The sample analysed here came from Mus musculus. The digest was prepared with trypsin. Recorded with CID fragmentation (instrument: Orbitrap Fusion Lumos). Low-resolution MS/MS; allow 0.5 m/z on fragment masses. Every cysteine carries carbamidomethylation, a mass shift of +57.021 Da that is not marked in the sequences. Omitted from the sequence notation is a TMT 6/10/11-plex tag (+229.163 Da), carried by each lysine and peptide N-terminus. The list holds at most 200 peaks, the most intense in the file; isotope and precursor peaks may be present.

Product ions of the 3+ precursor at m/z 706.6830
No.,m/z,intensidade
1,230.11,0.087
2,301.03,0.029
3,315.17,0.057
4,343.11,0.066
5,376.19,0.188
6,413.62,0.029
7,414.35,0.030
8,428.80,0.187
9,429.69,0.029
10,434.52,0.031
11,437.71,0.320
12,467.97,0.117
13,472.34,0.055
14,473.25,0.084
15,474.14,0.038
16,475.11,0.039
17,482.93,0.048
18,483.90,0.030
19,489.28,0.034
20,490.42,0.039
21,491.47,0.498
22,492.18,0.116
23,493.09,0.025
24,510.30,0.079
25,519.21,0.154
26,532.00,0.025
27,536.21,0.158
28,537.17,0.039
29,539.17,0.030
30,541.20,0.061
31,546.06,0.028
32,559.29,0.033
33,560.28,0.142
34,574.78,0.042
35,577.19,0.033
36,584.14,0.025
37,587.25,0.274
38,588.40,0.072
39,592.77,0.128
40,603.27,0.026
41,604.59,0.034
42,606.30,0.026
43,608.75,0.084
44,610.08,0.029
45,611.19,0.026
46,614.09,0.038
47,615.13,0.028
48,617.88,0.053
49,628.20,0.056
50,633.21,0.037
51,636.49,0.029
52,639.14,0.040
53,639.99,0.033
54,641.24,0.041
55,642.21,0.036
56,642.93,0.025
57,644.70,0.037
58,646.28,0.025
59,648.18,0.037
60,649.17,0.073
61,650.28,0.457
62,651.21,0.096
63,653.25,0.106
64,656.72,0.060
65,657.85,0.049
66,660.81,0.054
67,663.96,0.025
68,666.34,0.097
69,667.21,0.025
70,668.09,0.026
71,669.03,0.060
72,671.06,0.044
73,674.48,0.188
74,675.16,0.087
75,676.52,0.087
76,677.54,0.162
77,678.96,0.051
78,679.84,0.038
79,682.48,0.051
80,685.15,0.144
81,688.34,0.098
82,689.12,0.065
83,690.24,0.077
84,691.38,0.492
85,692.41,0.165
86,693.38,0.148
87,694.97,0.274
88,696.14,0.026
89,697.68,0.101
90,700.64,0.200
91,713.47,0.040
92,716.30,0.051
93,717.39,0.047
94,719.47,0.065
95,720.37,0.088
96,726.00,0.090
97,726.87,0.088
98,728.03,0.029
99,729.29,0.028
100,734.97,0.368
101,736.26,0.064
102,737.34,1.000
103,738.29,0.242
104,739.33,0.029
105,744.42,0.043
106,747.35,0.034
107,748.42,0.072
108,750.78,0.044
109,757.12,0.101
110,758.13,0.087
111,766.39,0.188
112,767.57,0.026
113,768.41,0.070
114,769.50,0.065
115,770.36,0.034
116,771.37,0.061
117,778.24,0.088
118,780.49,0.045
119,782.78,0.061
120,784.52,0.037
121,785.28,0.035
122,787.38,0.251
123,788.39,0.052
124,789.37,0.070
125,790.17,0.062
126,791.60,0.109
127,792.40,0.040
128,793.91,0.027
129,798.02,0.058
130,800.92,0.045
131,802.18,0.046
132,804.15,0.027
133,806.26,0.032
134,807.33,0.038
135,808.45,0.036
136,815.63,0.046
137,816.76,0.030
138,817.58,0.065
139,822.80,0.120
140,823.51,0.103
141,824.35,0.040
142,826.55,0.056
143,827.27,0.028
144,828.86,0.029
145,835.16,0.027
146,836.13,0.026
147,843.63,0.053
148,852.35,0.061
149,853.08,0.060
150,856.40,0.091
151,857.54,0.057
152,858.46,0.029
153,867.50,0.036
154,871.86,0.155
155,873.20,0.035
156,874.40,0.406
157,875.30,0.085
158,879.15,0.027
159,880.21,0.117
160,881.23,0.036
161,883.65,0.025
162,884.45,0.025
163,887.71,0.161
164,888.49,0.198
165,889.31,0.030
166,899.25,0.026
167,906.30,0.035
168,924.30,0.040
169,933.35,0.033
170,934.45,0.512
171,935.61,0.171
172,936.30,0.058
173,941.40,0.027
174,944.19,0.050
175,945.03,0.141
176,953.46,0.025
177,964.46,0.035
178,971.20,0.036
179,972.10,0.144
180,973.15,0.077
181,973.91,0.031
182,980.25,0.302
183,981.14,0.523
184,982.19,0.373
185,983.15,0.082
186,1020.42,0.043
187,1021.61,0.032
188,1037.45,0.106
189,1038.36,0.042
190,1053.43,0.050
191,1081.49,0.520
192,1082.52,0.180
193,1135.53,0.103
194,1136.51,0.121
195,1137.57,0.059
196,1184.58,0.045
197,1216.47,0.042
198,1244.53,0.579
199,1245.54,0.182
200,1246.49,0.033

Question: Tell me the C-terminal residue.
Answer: That is lysine (K).

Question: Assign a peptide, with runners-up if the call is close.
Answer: LEDEAFFYHSNCK (almost certain, 99%)

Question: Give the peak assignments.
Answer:
- b1, 343.11
- y1, 376.19
- y5++, 437.71
- b6++, 467.97
- b2, 472.34
- y6++ or y2-NH3, 519.21
- y2, 536.21
- y2 M+1, 537.17
- a3, 559.29
- b3, 587.25
- b3 M+1, 588.40
- y7++ or y12+++, 592.77
- y3, 650.28
- y3 M+1, 651.21
- y8++, 666.34
- a4, 688.34
- b9++, 691.38
- prec-H2O+++, 700.64
- b4, 716.30
- b10-H2O++, 726.00
- b10++, 734.97
- y4, 737.34
- y4 M+1, 738.29
- y10++, 766.39
- b5, 787.38
- b5 M+1, 788.39
- y5-H2O, 856.40
- y5-H2O M+1, 857.54
- b12++, 871.86
- y5, 874.40
- y5 M+1, 875.30
- y12++, 888.49
- b6, 934.45
- b6 M+1, 935.61
- y6, 1037.45
- y6 M+1, 1038.36
- b7, 1081.49
- b7 M+1, 1082.52
- y7, 1184.58
- b8, 1244.53
- b8 M+1, 1245.54